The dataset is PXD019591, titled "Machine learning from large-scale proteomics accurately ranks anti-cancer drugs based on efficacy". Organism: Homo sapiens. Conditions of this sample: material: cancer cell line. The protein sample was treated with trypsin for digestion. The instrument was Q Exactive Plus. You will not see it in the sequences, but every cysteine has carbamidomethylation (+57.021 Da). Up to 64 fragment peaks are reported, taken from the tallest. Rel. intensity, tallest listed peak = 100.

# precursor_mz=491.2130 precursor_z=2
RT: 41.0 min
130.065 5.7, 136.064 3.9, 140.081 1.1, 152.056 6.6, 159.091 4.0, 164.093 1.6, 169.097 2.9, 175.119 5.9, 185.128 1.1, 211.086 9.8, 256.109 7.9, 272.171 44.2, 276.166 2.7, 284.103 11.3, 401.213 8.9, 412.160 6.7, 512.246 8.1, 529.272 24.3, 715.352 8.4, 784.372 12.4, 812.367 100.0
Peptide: VS[Phospho]WQEPR
Confidence in the match: 99%
Modified residues: phosphorylation on S2; Calculated mass: 980.4117 Da; Mass error: -0.3 ppm; Share of listed intensity explained: 43%; Bond coverage: 5 of 6; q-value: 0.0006; Protein match: Integrin beta-4 (ITGB4, P16144); Order not shown by the fragments: V1-S2
Matched peaks:
mz,ion
272.171,y2
529.272,y4
784.372,y6-98
401.213,y3
715.352,y5
512.246,y4-17
175.119,y1
159.091,immonium W
169.097,b2-98